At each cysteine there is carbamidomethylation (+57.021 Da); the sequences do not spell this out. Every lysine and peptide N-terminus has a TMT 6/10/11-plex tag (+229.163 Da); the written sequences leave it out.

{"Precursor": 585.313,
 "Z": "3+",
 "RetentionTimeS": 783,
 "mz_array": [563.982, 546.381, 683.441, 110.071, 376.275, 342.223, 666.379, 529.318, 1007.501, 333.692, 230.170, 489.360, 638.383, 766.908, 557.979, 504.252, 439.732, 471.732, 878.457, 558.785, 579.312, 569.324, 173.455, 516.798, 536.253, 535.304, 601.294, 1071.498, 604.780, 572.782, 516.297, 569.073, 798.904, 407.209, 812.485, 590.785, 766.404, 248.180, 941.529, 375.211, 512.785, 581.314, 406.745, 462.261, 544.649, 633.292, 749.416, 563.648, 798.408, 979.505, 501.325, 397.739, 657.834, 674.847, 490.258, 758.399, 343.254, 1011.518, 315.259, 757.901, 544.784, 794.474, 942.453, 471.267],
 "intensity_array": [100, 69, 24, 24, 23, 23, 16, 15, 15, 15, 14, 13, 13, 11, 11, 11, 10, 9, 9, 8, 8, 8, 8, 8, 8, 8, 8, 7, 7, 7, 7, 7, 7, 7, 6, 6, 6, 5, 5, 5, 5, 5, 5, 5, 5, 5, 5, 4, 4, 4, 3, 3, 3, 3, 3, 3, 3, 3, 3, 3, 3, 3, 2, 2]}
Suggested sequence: IGEHM(ox)EEHGIK
Certainty: fairly confident, 90%
Also possible: none
Mods: oxidation on M5
Elemental formula: C70[13C]8H126N18[15N]2O23S
Theoretical neutral mass: 1752.9234 Da
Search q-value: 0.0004
Protein: Thioredoxin reductase 1, cytoplasmic (TXNRD1, Q16881)
Protein's organism: Homo sapiens
Assignments: 110.071 (immonium H); 230.170 (whole tag); 315.259 (a1); 333.692 (b4^2); 342.223 (y4^2); 343.254 (b1); 376.275 (y1); 397.739 (y5-18^2); 406.745 (y5^2); 407.209 (b5^2); 462.261 (y6-18^2); 471.267 (y6^2); 471.732 (b6^2); 489.360 (y2); 501.325 (a3); 512.785 (y7-64^2); 529.318 (b3); 536.253 (b7^2); 544.784 (y7^2); 546.381 (y3); 563.982 (precursor-64^3); 579.312 (precursor-18^3); 604.780 (b8^2); 633.292 (b9^2); 638.383 (a4); 666.379 (b4); 683.441 (y4); 749.416 (b5-64); 794.474 (y5-18); 812.485 (y5); 878.457 (b6-64); 941.529 (y6); 942.453 (b6); 1007.501 (b7-64); 1071.498 (b7)

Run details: This one is from Homo sapiens. The sample was digested using trypsin. These are HCD spectra acquired on Orbitrap Fusion.